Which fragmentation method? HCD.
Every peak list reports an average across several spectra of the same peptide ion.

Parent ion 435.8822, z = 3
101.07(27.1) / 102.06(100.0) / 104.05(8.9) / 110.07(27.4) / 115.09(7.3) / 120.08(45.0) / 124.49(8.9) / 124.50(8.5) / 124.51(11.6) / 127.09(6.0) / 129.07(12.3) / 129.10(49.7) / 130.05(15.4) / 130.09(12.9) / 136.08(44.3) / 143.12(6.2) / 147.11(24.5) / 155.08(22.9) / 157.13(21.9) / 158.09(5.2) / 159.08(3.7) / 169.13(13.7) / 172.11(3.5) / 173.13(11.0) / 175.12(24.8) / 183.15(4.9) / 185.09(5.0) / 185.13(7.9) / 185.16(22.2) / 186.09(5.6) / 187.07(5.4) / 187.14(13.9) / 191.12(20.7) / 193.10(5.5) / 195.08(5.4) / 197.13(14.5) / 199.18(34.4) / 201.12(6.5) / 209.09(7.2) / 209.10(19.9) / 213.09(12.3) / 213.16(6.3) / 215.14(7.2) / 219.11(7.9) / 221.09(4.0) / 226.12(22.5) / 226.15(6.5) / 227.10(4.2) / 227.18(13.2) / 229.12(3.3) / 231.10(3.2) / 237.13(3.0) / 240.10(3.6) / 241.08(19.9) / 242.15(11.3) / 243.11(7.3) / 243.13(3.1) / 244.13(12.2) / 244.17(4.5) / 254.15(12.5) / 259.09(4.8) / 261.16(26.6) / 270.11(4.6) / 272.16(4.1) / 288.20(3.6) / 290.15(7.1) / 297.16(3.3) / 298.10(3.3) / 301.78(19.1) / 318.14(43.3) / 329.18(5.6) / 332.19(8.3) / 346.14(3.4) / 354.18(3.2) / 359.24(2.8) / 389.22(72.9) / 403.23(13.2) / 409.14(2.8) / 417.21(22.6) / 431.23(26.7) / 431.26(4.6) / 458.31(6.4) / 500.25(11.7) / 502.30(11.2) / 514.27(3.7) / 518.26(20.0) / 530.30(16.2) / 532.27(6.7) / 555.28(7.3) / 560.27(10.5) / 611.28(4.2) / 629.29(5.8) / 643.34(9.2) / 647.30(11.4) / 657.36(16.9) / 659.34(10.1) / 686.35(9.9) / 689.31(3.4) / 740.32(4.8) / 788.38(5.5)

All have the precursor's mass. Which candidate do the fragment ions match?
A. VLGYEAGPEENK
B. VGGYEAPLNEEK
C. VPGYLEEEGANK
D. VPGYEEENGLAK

Answer C: VPGYLEEEGANK. b and y ions that find a matching peak: 3 for A, 1 for B, 12 for C and 5 for D.

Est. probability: 99%
Peak labels: 102.06 = immonium E, 389.22 = y4, 129.10 = y1-18, 136.08 = immonium Y, 318.14 = internal PGY, 431.23 = internal PGYL, 261.16 = y2, 147.11 = y1, 417.21 = b4, 518.26 = y5, 530.30 = b5, 197.13 = b2, 169.13 = a2, 130.09 = y1-17, 254.15 = b3, 244.13 = y2-17, 500.25 = y5-18, 647.30 = y6, 502.30 = a5, 560.27 = internal PGYLE, 659.34 = b6, 332.19 = y3, 243.11 = internal GAN, 226.15 = a3, 629.29 = y6-18, 788.38 = b7, 689.31 = internal PGYLEE